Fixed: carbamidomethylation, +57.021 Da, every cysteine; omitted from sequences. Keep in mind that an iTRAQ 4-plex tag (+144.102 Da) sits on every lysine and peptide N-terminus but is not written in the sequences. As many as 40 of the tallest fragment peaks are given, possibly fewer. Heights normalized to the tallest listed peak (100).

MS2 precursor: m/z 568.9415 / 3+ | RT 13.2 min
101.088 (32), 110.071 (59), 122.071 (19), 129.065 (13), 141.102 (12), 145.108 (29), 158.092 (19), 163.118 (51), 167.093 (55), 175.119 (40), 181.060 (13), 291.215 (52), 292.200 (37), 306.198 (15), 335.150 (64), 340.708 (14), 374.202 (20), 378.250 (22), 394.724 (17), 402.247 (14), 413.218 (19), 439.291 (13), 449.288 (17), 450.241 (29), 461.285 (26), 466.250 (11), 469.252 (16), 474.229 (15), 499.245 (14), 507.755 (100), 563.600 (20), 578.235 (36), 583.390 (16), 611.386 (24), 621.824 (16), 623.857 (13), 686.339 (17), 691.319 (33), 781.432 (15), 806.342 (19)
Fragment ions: 507.755 (b6++), 335.150 (y2+), 110.071 (imm. H), 175.119 (y1+), 578.235 (y4+), 691.319 (y5+), 145.108 (intact tag), 450.241 (b5++), 611.386 (b3+), 806.342 (y6+), 158.092 (y1-NH3+), 583.390 (a3+), 306.198 (b3++), 499.245 (b6-NH3++)
Likeliest peptide: KGHCQDINECR 0.99
Backbone bonds with an ion: 6 of 10 | Protein match: Latent-transforming growth factor beta-binding protein 2 (LTBP2, Q14767) | Protein's organism: Homo sapiens | Observed mass: 1703.803 Da | Residues whose order the peaks leave open: K1-H3, C4-Q5, N8-E9

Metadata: Material from Homo sapiens was analysed. Experimental condition: material: brain vessel tissue; groups in itraq mix: control and three intracranial aneurysm subgroups (pooled). Proteins were proteolysed with trypsin. Mass spectrometer: LTQ Orbitrap. Fragmentation method: HCD.